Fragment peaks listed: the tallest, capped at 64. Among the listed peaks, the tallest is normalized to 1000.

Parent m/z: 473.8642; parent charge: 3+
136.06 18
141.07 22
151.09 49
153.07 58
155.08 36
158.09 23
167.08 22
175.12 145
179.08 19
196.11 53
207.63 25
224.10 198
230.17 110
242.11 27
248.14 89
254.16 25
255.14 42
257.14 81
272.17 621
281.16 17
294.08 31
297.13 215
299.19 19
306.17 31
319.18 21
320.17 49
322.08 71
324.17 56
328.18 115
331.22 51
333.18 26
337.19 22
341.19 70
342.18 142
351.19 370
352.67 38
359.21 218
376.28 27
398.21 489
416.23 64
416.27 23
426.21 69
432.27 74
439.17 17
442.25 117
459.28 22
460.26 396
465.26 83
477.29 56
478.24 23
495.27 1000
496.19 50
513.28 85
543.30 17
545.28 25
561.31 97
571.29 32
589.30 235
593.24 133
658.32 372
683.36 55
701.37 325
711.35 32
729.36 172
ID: [TMT6plex]-ETES[Phospho]APGS[Phospho]PR - secure, 99%
PTMs: a TMT 6/10/11-plex tag on the N-terminus, phosphorylation on S4 and phosphorylation on S8
Elemental formula: C49[13C]4H89N14[15N]O26P2
Theoretical neutral mass: 1418.5683 Da
Precursor mass error: +1.7 ppm
Explained intensity: 67%
From protein: La-related protein 1 (LARP1, Q6PKG0)
Protein's organism: Homo sapiens
Peak identities:
136.06 18 [unknown]
141.07 22 [unknown]
151.09 49 [unknown]
153.07 58 [unknown]
155.08 36 [int(PG)]
158.09 23 [y1-NH3]
167.08 22 [unknown]
175.12 145 [y1]
179.08 19 [unknown]
196.11 53 [unknown]
207.63 25 [unknown]
224.10 198 [unknown]
230.17 110 [cleaved tag]
242.11 27 [unknown]
248.14 89 [y5-H3PO4 2+]
254.16 25 [y2-H2O]
255.14 42 [y2-NH3]
257.14 81 [unknown]
272.17 621 [y2]
281.16 17 [unknown]
294.08 31 [unknown]
297.13 215 [y5 2+]
299.19 19 [unknown]
306.17 31 [unknown]
319.18 21 [unknown]
320.17 49 [unknown]
322.08 71 [int(PGS[Phospho])]
324.17 56 [unknown]
328.18 115 [unknown]
331.22 51 [a1]
333.18 26 [unknown]
337.19 22 [unknown]
341.19 70 [y3-H3PO4]
342.18 142 [unknown]
351.19 370 [unknown]
352.67 38 [unknown]
359.21 218 [b1]
376.28 27 [unknown]
398.21 489 [y4-H3PO4]
416.23 64 [unknown]
416.27 23 [unknown]
426.21 69 [unknown]
432.27 74 [a2]
439.17 17 [y3]
442.25 117 [b2-H2O]
459.28 22 [unknown]
460.26 396 [b2]
465.26 83 [unknown]
477.29 56 [unknown]
478.24 23 [unknown]
495.27 1000 [y5-H3PO4]
496.19 50 [y4]
513.28 85 [unknown]
543.30 17 [unknown]
545.28 25 [unknown]
561.31 97 [a3]
571.29 32 [b3-H2O]
589.30 235 [b3]
593.24 133 [y5]
658.32 372 [b4-H3PO4]
683.36 55 [unknown]
701.37 325 [unknown]
711.35 32 [unknown]
729.36 172 [b5-H3PO4]

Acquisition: The sample originates from Homo sapiens. Experimental condition: material: cells; medium: IMDM with GlutaMAX and 10% fetal bovine serum; extract: pSer/pThr phosphopeptides (Ti4+-IMAC). Proteolysis was carried out with trypsin. Instrument = Q Exactive Plus; fragmentation = HCD.